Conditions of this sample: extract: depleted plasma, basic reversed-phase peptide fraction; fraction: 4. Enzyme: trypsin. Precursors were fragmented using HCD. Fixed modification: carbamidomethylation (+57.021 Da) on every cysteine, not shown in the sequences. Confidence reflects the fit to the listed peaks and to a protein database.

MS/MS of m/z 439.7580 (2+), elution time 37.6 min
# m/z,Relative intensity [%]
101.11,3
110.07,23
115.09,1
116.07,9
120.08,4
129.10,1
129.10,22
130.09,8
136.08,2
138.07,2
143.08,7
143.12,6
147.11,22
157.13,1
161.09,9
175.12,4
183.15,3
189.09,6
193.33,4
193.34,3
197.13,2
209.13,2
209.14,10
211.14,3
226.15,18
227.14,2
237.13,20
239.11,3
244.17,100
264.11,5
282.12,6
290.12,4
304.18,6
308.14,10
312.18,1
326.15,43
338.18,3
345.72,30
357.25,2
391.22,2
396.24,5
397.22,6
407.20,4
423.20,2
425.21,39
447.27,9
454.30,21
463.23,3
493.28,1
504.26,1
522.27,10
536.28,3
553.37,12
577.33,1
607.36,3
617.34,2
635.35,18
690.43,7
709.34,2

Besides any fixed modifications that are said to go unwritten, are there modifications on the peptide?
No, none to report.

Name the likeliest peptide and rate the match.
STHVPIPK
Estimated probability: 99%

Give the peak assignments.
147.11 y1 +K | 244.17 y2 +P | 357.25 y3 +I | 454.30 y4 +P | 553.37 y5 +V | 690.43 y6 +H | 345.72 y6^2 | 396.24 y7^2 +T | 189.09 b2 +ST | 326.15 b3 +H | 425.21 b4 +V | 522.27 b5 +P | 635.35 b6 +I | 129.10 y1-H2O | 130.09 y1-NH3 | 226.15 y2-H2O | 227.14 y2-NH3 | 308.14 b3-H2O | 407.20 b4-H2O | 504.26 b5-H2O | 617.34 b6-H2O | 161.09 a2 | 397.22 a4 | 607.36 a6 | 183.15 PI-CO internal | 197.13 VP internal | 209.14 HV-CO internal | 211.14 PI internal | 237.13 HV internal | 239.11 TH internal | 338.18 THV internal | 447.27 HVPI internal | 101.11 K immonium | 110.07 H immonium

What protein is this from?
Peptidase inhibitor 16 (PI16, Q6UXB8), residues 310 to 317.